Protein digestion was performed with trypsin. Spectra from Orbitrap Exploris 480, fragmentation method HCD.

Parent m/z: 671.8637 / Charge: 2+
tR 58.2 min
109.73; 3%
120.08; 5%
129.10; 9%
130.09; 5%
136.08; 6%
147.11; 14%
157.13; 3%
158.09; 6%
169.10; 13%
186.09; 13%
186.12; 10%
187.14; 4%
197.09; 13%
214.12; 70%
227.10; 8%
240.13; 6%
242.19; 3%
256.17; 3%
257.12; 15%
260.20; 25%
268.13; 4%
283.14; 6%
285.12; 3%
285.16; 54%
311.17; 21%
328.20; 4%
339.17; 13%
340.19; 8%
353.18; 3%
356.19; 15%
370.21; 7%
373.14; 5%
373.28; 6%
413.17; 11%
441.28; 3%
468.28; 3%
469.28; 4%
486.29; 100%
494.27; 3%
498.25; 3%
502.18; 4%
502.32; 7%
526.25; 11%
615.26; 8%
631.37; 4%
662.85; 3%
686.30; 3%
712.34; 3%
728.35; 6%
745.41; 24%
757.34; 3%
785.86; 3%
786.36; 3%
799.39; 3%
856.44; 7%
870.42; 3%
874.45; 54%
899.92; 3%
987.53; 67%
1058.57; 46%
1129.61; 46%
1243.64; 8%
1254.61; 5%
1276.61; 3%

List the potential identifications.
{"VNAALENEEIIK": 0.99}

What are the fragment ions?
mz,ion
147.11,y1
260.20,y2
373.28,y3
502.32,y4
631.37,y5
745.41,y6
874.45,y7
987.53,y8
494.27,y8^2
1058.57,y9
1129.61,y10
1243.64,y11
214.12,b2
285.16,b3
356.19,b4
469.28,b5
129.10,y1-H2O
130.09,y1-NH3
242.19,y2-H2O
856.44,y7-H2O
197.09,b2-NH3
268.13,b3-NH3
339.17,b4-NH3
186.12,a2
328.20,a4
441.28,a5
662.85,parent-H2O^2
158.09,NA-CO internal
186.09,NA internal
256.17,AAL internal
257.12,NAA internal
370.21,NAAL internal
373.14,ENE internal
502.18,ENEE internal

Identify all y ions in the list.
y1, y2, y3, y4, y5, y6, y7, y8, y9, y10 and y11.